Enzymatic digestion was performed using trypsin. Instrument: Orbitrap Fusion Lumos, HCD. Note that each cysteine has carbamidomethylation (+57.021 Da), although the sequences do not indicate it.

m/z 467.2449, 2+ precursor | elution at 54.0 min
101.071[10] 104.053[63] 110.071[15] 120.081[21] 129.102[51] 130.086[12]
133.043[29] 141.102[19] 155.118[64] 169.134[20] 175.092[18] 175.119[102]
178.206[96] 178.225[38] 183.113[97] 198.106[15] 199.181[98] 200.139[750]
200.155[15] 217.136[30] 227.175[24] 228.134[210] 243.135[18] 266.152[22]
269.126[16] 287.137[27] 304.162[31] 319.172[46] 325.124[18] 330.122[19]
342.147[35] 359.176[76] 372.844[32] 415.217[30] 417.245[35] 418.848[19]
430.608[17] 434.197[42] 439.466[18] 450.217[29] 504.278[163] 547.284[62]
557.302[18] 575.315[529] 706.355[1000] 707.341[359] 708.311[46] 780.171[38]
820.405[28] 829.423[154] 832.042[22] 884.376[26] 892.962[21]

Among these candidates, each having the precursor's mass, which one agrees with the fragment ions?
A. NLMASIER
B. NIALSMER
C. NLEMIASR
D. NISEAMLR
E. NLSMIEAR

A

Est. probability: 0.99
Interpreted peaks: y6 (706.36), a2 (200.14), y5 (575.32), b2 (228.13), y4 (504.28), y1 (175.12), b3 (359.18), imm(M) (104.05), b3-NH3 (342.15), y3 (417.25), y2 (304.16), y2-NH3 (287.14), y5-H2O (557.30), IE internal (243.14)